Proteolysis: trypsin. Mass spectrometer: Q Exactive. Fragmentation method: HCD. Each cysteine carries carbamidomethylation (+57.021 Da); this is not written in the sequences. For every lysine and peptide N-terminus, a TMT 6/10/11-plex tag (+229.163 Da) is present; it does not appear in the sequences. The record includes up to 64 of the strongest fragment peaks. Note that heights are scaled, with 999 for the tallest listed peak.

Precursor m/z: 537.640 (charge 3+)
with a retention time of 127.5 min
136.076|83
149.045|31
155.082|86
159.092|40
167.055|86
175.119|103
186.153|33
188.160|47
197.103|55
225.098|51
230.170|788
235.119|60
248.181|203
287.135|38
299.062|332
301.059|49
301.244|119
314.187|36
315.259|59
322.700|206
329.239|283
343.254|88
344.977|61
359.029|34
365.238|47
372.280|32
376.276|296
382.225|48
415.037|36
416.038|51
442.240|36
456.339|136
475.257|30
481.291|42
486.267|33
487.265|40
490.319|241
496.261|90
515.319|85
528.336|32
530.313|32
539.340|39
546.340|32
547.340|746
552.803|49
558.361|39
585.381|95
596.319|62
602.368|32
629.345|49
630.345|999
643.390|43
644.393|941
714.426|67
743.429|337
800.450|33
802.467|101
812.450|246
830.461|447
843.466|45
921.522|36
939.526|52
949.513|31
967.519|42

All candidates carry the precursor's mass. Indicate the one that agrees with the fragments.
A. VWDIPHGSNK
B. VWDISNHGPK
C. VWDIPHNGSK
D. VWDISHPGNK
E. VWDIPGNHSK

Pick D, VWDISHPGNK. Matching b and y ions: 6 for A, 6 for B, 5 for C, 11 for D and 5 for E.

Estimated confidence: very strong, 99%
Annotated peaks: 630.345 (b3), 644.393 (y4), 230.170 (intact tag), 547.340 (y3), 830.461 (b5), 743.429 (b4), 376.276 (y1), 329.239 (b1), 812.450 (b5-18), 490.319 (y2), 322.700 (y4^2+), 301.244 (a1), 802.467 (a5), 155.082 (int. PG), 515.319 (b2), 235.119 (int. HP), 197.103 (int. SH-28), 939.526 (a6), 225.098 (int. SH), 967.519 (b6), 159.092 (W immonium), 314.187 (y4-17^2+), 530.313 (y3-17), 949.513 (b6-18), 475.257 (b6-18^2+)